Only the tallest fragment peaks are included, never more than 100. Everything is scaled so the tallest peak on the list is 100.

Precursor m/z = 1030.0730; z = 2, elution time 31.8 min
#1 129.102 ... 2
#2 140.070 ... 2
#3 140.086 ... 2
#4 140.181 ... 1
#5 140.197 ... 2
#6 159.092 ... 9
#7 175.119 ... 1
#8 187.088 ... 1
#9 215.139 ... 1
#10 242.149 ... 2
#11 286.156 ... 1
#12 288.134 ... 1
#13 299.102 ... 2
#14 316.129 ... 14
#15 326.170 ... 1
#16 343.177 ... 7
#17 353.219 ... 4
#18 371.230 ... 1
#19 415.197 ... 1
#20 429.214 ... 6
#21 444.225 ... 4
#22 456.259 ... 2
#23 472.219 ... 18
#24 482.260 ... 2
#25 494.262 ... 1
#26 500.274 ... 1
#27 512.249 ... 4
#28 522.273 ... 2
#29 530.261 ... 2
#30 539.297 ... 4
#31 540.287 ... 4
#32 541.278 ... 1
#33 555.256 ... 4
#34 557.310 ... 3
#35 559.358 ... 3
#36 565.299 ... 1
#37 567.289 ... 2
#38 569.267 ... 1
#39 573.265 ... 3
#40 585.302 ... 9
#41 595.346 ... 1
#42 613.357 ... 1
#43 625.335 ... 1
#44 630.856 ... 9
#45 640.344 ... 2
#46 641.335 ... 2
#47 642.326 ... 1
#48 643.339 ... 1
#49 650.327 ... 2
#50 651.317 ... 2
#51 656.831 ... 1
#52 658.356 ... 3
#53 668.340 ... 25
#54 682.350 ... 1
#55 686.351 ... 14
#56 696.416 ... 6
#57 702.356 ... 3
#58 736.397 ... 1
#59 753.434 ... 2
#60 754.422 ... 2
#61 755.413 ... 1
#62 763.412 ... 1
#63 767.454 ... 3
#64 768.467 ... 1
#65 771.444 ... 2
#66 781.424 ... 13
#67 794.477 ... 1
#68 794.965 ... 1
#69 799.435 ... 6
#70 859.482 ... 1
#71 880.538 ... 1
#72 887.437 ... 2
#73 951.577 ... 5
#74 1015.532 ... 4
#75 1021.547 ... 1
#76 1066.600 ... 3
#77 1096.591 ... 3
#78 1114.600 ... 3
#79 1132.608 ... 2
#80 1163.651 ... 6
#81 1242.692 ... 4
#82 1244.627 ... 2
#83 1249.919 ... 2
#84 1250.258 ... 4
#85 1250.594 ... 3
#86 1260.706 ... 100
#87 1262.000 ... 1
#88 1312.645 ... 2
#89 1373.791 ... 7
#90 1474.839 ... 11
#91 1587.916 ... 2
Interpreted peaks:
- 559.358: y5
- 696.416: y6 +H
- 767.454: y7 +A
- 880.538: y8 +L
- 951.577: y9 +A
- 1066.600: y10 +D
- 1163.651: y11 +P
- 1260.706: y12 +P
- 630.856: y12++
- 1373.791: y13 +L
- 1474.839: y14 +T
- 1587.916: y15 +I
- 343.177: b3 +GVW
- 472.219: b4 +E
- 585.302: b5 +I
- 686.351: b6 +T
- 799.435: b7 +L
- 1242.692: y12-H2O
- 567.289: b5-H2O
- 668.340: b6-H2O
- 781.424: b7-H2O
- 129.102: a2
- 444.225: a4
- 557.310: a5
- 658.356: a6
- 771.444: a7
- 215.139: internal-IT
- 286.156: internal-VW
- 288.134: internal-WE-CO
- 316.129: internal-WE
- 415.197: internal-VWE
- 429.214: internal-WEI
- 494.262: internal-PPDAL
- 530.261: internal-WEIT
- 565.299: internal-PPDALA
- 159.092: imm W
Ranking:
* GVWEITLPPDALAHGQKVK - 0.99
PTMs: none; Molecular formula: C95H151N25O26; Cleavages seen: 12 of 18; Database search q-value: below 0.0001; Protein's organism: Akkermansia muciniphila

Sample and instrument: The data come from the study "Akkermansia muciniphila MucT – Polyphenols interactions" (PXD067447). The biological material was derived from Akkermansia muciniphila ATCC BAA-835. Sample conditions: strain: MucT (ATCC BAA-835); material: cells; medium: basal medium; treatment: vehicle control; time: 12 h. The protein sample was treated with trypsin for digestion. Recorded with HCD fragmentation (instrument: Orbitrap Exploris 480).